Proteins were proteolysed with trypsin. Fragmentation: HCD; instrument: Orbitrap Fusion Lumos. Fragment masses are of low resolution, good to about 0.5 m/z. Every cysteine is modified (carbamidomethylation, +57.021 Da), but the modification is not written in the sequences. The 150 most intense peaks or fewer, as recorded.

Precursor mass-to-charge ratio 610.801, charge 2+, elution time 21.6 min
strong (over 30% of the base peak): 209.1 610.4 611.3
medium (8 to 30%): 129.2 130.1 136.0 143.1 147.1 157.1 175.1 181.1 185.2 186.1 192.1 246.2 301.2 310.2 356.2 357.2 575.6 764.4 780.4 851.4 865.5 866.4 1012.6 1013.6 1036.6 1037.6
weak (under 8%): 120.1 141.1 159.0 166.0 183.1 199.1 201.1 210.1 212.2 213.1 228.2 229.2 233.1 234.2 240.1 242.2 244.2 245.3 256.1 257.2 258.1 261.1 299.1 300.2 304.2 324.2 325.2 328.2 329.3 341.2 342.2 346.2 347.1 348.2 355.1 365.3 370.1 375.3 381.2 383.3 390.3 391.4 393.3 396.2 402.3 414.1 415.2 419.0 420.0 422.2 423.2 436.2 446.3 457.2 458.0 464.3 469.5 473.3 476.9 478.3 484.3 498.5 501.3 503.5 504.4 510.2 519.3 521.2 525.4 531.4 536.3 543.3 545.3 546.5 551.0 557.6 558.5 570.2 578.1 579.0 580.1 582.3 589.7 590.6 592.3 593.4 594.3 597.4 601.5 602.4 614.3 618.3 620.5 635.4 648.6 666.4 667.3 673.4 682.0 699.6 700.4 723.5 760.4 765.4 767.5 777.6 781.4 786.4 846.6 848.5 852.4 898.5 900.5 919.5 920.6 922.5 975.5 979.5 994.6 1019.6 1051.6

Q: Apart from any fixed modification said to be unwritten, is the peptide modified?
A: No, nothing to report.

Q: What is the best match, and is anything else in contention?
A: AHFTPYEEVK (99%)

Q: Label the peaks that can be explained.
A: 120.1 Imm-F, 129.2 y1-18, 136.0 Imm-Y, 147.1 y1, 181.1 a2, 209.1 b2, 229.2 y2-17, 246.2 y2, 328.2 a3, 356.2 b3, 375.3 y3, 457.2 b4, 504.4 y4, 536.3 b5-18, 764.4 y6, 765.4 y6 isotope, 846.6 b7, 848.5 y7-17, 865.5 y7, 975.5 b8, 994.6 y8-18, 1012.6 y8, 1013.6 y8 isotope